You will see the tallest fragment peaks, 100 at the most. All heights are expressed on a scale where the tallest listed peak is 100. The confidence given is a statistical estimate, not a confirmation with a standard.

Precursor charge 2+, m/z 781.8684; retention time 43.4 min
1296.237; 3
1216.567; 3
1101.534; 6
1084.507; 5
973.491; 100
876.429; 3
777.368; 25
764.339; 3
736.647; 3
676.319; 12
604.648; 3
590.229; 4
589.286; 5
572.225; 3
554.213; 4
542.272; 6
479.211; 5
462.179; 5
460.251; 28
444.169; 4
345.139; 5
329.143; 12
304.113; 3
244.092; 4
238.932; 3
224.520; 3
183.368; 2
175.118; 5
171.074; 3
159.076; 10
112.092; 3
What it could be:
#1 SASTDQPVTSEPTSR, probability 99%
Mods: none
Formula: C62H103N19O28
Calculated monoisotopic mass: 1561.7220 Da
Error: +0.2 ppm
Explained intensity: 87%
Cleavages seen: 10 of 14
Measured neutral mass: 1561.722 Da
Peak assignments: 175.118 y1; 460.251 y4; 589.286 y5; 676.319 y6; 777.368 y7; 876.429 y8; 973.491 y9; 1101.534 y10; 1216.567 y11; 159.076 b2; 462.179 b5; 590.229 b6; 1084.507 y10-NH3; 542.272 y10-H2O²⁺; 329.143 b4-H2O; 444.169 b5-H2O; 572.225 b6-H2O; 244.092 int. DQ; 304.113 int. STD; 345.139 int. TDQ

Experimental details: Species of origin: Homo sapiens. Recorded for this sample: material: colorectal tissue, microdissected cells (FFPE); clinical group: cancer. Fragmentation = HCD.